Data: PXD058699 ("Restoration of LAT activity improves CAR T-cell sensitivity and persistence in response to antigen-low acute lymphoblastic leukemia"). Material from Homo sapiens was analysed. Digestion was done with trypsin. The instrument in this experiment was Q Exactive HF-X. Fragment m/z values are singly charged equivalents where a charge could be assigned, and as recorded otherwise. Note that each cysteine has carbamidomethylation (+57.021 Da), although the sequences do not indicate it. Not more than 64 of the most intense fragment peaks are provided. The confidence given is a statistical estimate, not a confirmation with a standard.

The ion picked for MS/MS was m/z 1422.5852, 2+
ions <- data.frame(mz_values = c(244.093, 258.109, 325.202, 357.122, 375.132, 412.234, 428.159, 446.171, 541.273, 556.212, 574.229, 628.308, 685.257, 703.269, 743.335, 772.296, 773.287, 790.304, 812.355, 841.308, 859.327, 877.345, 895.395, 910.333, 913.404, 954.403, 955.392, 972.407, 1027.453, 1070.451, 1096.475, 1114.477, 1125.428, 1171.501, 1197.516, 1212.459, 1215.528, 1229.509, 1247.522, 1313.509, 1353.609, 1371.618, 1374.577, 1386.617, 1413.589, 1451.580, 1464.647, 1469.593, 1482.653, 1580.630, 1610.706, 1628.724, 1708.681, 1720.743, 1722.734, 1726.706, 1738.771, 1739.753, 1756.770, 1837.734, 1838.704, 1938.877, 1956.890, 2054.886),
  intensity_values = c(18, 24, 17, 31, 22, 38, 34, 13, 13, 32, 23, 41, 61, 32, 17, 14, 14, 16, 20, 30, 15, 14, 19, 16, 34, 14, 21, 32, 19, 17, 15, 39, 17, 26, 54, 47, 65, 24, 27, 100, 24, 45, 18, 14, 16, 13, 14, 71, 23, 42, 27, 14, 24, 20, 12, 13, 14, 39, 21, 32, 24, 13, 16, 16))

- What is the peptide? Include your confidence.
    ENMAQESSIQEQGVTSNTS(+79.97)DSESSSK(+4.03) [very strong]

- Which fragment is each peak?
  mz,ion
244.093,b2
258.109,int(QE)
325.202,y3
357.122,b3-H2O
375.132,b3
412.234,y4
428.159,b4-H2O
446.171,b4
541.273,y5
556.212,b5-H2O
574.229,b5
628.308,y6
685.257,b6-H2O
703.269,b6
743.335,y7
772.296,b7-H2O
790.304,b7
812.355,y8-H3PO4
859.327,b8-H2O
877.345,b8
910.333,y8
913.404,y9-H3PO4
972.407,b9-H2O
1027.453,y10-H3PO4
1114.477,y11-H3PO4
1125.428,y10
1212.459,y11
1215.528,y12-H3PO4
1229.509,b11-H2O
1247.522,b11
1313.509,y12
1371.618,y14-H3PO4
1413.589,precursor-H2O^2
1451.580,y14-H2O
1469.593,y14
1580.630,y15-NH3
1628.724,y16-H3PO4
1708.681,y16-H2O
1726.706,y16
1756.770,y17-H3PO4
1837.734,y17-NH3
1956.890,y19-H3PO4
2054.886,y19

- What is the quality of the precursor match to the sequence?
  m/z calculated: 1422.5868. Resulting error: -1.1 ppm.

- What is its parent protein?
  Isoform 2 of Disks large homolog 3 (DLG3, Q92796-2), residues 277 to 302; the same sequence is also encoded elsewhere (other genes: 1).

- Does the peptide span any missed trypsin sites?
  None present.